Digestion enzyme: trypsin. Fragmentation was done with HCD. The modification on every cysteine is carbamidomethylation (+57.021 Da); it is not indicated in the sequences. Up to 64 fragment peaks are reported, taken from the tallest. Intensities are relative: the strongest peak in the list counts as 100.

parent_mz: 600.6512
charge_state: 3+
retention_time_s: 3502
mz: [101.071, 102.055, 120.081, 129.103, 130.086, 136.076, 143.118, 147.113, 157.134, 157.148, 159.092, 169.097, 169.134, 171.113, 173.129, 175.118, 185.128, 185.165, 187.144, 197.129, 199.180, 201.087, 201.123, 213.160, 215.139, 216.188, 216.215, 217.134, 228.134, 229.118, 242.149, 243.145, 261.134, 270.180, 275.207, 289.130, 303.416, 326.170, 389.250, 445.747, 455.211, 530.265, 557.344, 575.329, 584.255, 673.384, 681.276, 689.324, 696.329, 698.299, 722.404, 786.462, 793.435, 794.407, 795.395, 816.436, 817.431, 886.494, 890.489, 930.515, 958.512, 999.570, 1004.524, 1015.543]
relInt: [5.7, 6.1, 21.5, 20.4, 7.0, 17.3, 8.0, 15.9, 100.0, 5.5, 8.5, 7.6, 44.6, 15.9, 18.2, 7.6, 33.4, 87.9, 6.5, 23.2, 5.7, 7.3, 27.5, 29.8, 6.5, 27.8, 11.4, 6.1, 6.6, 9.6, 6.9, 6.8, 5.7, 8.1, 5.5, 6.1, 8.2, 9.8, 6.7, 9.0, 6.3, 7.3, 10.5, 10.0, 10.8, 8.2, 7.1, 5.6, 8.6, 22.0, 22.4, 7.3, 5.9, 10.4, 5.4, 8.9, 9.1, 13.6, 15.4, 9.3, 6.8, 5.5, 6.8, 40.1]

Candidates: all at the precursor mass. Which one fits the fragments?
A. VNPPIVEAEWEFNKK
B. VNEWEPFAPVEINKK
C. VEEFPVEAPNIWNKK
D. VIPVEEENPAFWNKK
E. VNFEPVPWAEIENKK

It is D, VIPVEEENPAFWNKK.

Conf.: 99%
What each peak is:
mz,ion
102.055,imm(E)
120.081,imm(F)
129.103,y1-H2O
130.086,y1-NH3
147.113,y1
159.092,imm(W)
185.165,a2
213.160,b2
275.207,y2
326.170,int. PVE
389.250,y3
445.747,y7 2+
455.211,int. PVEE
575.329,y4
584.255,int. PVEEE
696.329,y11 2+
698.299,int. PVEEEN
722.404,y5
793.435,y6
890.489,y7
1004.524,y8